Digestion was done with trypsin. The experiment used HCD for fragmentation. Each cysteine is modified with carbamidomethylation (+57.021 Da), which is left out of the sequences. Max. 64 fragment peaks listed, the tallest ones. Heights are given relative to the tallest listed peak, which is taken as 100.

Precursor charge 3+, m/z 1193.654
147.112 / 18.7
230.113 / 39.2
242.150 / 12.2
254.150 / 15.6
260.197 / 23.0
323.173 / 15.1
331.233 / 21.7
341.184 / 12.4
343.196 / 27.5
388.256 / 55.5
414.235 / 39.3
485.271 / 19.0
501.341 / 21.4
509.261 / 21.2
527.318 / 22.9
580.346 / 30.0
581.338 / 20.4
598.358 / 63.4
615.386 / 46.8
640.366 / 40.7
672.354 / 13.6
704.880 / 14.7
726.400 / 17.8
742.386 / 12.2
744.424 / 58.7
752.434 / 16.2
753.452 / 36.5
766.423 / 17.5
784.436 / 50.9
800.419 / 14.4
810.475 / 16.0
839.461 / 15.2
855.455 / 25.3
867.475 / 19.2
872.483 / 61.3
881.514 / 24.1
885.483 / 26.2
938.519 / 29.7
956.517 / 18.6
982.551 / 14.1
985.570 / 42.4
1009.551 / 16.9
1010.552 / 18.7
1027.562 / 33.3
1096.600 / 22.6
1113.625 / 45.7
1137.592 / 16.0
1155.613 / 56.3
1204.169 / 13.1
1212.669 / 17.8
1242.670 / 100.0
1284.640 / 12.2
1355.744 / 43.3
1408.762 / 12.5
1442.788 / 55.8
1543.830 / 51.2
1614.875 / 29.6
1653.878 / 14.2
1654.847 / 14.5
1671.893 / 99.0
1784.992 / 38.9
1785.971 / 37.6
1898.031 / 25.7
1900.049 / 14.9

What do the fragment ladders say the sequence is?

For the precursor at m/z 1193.654 in charge state 3+, the neutral mass is 3577.940 Da.

y ladder, starting at 19.018 for water plus a proton, read from the C-terminus:
y1 147.112: +128.094 = K
y2 260.197: +113.085 = L/I
y3 331.233: +71.036 = A
y4 388.256: +57.023 = G
y5 501.341: +113.085 = L/I
y6 615.386: +114.045 = N
y7 744.424: +129.038 = E
y8 872.483: +128.059 = Q
y9 985.570: +113.087 = L/I
y10 1113.625: +128.055 = Q
y11 1242.670: +129.045 = E
y12 1355.744: +113.074 = L/I
y13 1442.788: +87.044 = S
y14 1543.830: +101.042 = T
y15 1614.875: +71.045 = A
y16 1671.893: +57.018 = G
y17 1784.992: +113.099 = L/I
From the last y ion to the intact peptide (MH+): 1793.96 = a gap that this step does not resolve

For the b series, read from the N-terminus and start from a proton (1.007):
b2 230.113: +229.106 = maybe Q + T; order not shown
b3 343.196: +113.083 = L/I
b4 414.235: +71.039 = A
b5 527.318: +113.083 = L/I
b6 598.358: +71.040 = A
b7 784.436: +186.078 = W
b8 885.483: +101.047 = T
b9 956.517: +71.034 = A
b10 1027.562: +71.045 = A
b11 1155.613: +128.051 = Q
b 1408.762: +253.149 = maybe P + R; order not shown

b 1408.762 plus y 1784.992 differs from the neutral mass plus two protons by 386.20 = a gap that this step does not resolve

These singly charged ions give only part of the sequence: <gap 229.106>LALAWTAAQ<gap 253.149><gap 386.20>LGATSLEQLQENLGALK. Mass does not tell L from I, so L stands for either.

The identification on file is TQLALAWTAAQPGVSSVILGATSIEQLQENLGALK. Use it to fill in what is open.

The gap of 229.106 is TQ, calculated 229.106.
The gap of 253.149 is PGV, calculated 253.143.
The gap of 386.20 is SSVI, calculated 386.217.
Total: 3577.936 Da calculated, 3577.940 Da from the precursor.

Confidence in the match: secure
Marked peaks:
147.112 y1
230.113 b2
242.150 internal-QL
254.150 internal-PGV
260.197 y2
331.233 y3
341.184 internal-PGVS
343.196 b3
388.256 y4
414.235 b4
501.341 y5
527.318 b5
580.346 b6-H2O
581.338 b6-NH3
598.358 b6
615.386 y6
744.424 y7
766.423 b7-H2O
784.436 b7
855.455 y8-NH3
867.475 b8-H2O
872.483 y8
885.483 b8
938.519 b9-H2O
956.517 b9
985.570 y9
1009.551 b10-H2O
1010.552 b10-H2O isotope
1027.562 b10
1096.600 y10-NH3
1113.625 y10
1137.592 b11-H2O
1155.613 b11
1204.169 y24-NH3++
1212.669 y24++
1242.670 y11
1355.744 y12
1408.762 b14
1442.788 y13
1543.830 y14
1614.875 y15
1653.878 y16-H2O
1654.847 y16-NH3
1671.893 y16
1784.992 y17